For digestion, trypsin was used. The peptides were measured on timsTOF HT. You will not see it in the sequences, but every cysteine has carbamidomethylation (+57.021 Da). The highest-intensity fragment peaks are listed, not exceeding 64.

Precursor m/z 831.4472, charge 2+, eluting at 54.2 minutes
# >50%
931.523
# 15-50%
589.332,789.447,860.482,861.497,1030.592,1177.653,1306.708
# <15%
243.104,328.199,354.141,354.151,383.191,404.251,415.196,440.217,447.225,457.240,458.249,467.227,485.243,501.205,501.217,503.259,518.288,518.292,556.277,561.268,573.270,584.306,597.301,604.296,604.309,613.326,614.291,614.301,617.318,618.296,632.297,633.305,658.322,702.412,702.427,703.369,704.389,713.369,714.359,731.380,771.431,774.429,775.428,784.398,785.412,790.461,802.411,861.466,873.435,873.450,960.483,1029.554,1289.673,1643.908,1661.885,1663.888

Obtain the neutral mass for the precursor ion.
It comes to 1660.880 Da, via (m/z − 1.00728) × 2.

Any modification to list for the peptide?
Yes, it bears deamidation on Q6.

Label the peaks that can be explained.
* 404.251 = y4
* 518.292 = y5
* 589.332 = y6
* 702.412 = y7
* 789.447 = y8
* 860.482 = y9
* 931.523 = y10
* 1030.592 = y11
* 1177.653 = y12
* 1306.708 = y13
* 774.429 = y16^2
* 243.104 = b4
* 485.243 = b6
* 632.297 = b7
* 731.380 = b8
* 802.411 = b9
* 873.450 = b10
* 960.483 = b11
* 771.431 = y8-H2O
* 1289.673 = y13-NH3
* 467.227 = b6-H2O
* 614.291 = b7-H2O
* 713.369 = b8-H2O
* 714.359 = b8-NH3
* 784.398 = b9-H2O
* 457.240 = a6
* 604.309 = a7
* 1661.885 = parent
* 447.225 = GLQ(+0.98)F internal

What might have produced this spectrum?
  GGAGLQ(+0.98)FVAASIANSGLK, high

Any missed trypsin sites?
No missed sites.

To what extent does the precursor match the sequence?
With a calculated m/z of 831.4465, the error comes to +0.8 ppm.